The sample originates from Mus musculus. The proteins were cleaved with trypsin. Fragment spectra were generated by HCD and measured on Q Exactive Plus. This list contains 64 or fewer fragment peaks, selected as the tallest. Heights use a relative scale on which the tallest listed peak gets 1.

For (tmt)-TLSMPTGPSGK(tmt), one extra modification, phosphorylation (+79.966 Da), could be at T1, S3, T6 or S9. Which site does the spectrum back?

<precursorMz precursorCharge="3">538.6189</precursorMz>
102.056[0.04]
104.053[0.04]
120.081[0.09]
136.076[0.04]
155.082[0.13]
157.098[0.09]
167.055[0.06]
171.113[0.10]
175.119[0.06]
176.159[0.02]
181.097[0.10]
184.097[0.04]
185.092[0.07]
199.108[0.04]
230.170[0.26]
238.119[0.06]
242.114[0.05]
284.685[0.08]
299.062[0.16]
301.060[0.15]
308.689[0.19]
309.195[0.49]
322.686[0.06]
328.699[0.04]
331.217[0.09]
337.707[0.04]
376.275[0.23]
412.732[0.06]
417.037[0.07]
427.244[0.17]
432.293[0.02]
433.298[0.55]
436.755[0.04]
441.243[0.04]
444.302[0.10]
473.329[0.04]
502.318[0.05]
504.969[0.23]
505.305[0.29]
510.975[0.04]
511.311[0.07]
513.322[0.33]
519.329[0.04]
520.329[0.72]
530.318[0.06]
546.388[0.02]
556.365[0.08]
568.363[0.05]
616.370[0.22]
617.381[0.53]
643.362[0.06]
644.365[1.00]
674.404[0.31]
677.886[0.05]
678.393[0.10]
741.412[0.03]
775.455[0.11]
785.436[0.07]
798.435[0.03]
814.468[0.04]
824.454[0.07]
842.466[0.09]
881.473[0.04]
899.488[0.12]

With the modification on S3 there is a fit to b1 at 331.217 and b2 at 444.302; with it on T1 there is not. A fit to y7 2+ at 436.755 and y6 at 775.455 is obtained with S3 and not with T6. The site that agrees with y4 2+ at 309.195, y3 at 520.329 and y4 at 617.381 is S3 and not S9. The modification is located at S3, i.e. (tmt)-TLS(ph)MPTGPSGK(tmt).

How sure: 0.99
Explained peaks:
ion	m/z
y1	376.275
y2	433.298
y3	520.329
y4	617.381
y4 2+	309.195
y5	674.404
y5 2+	337.707
y6	775.455
y7 2+	436.755
b1	331.217
b2	444.302
y3-H2O	502.318
y5-H2O 2+	328.699
b3-H3PO4	513.322
b4-H3PO4	644.365
b5-H3PO4	741.412
b6-H3PO4	842.466
b7-H3PO4	899.488
GP internal	155.082
PS-CO internal	157.098
PT-CO internal	171.113
PT-H2O internal	181.097
PS internal	185.092
PT internal	199.108
GPS internal	242.114
immonium M	104.053
intact tag	230.170